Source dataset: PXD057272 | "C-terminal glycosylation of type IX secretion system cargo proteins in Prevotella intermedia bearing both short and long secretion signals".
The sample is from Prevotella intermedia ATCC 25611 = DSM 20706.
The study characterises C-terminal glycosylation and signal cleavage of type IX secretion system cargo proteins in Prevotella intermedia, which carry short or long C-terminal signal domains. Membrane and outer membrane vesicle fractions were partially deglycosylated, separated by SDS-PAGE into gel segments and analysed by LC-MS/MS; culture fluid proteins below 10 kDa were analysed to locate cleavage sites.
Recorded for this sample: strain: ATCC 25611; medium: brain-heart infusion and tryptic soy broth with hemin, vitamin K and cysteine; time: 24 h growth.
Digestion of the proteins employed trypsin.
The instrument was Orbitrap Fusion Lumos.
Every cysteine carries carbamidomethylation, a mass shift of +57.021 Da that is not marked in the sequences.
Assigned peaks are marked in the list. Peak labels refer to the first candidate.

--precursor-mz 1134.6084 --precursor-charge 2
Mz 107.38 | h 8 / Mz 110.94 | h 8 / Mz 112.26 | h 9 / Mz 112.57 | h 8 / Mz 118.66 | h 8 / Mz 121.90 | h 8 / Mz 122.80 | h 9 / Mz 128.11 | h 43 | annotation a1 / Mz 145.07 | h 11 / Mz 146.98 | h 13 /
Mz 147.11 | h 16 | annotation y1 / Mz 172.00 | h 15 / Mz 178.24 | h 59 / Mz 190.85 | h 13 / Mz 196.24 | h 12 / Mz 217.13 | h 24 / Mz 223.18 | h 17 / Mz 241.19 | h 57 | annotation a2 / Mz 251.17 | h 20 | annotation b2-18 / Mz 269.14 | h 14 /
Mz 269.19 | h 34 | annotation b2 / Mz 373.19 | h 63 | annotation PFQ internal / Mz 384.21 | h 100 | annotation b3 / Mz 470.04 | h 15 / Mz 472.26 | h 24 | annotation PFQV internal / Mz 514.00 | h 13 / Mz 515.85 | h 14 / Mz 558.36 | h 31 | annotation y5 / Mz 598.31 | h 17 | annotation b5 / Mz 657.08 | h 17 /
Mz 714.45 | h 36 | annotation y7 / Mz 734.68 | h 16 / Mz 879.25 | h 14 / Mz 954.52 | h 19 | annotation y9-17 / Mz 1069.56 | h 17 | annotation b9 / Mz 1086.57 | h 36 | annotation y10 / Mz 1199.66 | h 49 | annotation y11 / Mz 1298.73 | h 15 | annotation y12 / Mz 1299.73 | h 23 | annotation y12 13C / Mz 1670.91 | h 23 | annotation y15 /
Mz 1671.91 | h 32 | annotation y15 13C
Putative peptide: [+42.0106]-ILDVDPFQVLDQEGVGQLIK, less likely
Neutral mass: 2267.202 Da